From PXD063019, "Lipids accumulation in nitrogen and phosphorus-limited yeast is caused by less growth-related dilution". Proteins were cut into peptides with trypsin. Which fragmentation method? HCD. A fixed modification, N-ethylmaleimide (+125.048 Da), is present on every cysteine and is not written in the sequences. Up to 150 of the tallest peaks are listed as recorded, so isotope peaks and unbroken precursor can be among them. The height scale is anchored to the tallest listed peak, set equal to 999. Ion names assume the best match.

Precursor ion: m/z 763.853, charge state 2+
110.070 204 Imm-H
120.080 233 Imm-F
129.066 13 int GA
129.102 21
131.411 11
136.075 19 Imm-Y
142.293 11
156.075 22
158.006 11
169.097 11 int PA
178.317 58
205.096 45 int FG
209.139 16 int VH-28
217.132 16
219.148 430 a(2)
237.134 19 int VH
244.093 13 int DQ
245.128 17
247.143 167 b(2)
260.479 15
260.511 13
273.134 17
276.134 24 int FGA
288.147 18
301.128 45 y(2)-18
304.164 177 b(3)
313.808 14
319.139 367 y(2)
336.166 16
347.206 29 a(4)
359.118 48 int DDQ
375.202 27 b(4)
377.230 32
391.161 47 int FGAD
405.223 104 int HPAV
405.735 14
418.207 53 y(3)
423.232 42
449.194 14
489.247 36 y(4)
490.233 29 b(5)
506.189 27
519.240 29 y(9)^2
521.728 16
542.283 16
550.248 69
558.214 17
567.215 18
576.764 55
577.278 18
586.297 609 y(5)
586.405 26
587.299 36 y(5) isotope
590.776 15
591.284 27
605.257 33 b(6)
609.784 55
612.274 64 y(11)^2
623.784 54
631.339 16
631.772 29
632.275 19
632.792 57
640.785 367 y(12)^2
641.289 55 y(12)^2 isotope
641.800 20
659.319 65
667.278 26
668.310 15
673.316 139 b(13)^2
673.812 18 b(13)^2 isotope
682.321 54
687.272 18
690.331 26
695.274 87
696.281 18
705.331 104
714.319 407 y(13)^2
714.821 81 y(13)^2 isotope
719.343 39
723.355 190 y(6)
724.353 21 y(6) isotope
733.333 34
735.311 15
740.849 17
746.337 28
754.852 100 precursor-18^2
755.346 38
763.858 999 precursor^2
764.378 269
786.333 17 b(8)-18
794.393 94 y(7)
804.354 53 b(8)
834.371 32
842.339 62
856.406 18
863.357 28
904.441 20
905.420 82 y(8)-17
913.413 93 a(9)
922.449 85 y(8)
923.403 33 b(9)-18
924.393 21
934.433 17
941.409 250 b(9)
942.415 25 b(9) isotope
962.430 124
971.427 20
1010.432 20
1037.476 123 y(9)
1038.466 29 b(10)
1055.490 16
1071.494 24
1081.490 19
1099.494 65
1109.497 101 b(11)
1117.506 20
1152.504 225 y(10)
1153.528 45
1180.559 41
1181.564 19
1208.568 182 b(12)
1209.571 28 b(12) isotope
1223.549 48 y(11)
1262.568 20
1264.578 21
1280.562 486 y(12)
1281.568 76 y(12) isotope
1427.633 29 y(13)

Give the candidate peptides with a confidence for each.
VFGADDQAHPAVHY [near certain]

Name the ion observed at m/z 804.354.
The peak at m/z 804.354 comes from b(8), that is, the first 8 residues (VFGADDQA), charge 1+.